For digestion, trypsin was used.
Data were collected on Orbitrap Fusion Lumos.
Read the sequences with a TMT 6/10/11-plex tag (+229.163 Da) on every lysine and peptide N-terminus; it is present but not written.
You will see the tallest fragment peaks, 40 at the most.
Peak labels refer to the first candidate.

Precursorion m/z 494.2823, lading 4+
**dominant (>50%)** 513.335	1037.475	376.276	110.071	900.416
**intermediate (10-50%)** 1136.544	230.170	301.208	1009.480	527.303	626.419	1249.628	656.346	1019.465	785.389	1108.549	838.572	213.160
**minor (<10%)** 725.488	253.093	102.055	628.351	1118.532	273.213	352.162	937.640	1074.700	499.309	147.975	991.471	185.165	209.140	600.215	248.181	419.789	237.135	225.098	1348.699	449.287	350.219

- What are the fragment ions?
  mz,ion
102.055,imm. E
110.071,imm. H
185.165,int(VL-CO)
209.140,int(HV-CO)
213.160,int(VL)
225.098,int(DH-CO)
230.170,cleaved tag
237.135,int(HV)
253.093,int(DH)
273.213,a1
301.208,b1
350.219,int(HVL)
352.162,int(DHV)
376.276,y1
419.789,y5(2+)
449.287,int(HVLV)
499.309,a3
513.335,y2
527.303,b3
600.215,int(PEEED)
626.419,y3
628.351,a4
656.346,b4
725.488,y4
785.389,b5
838.572,y5
900.416,b6
937.640,y6
1009.480,a7
1019.465,b7-H2O
1037.475,b7
1074.700,y7
1108.549,a8
1118.532,b8-H2O
1136.544,b8
1249.628,b9
1348.699,b10

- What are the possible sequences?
  APEEEDHVLVLHK, 99%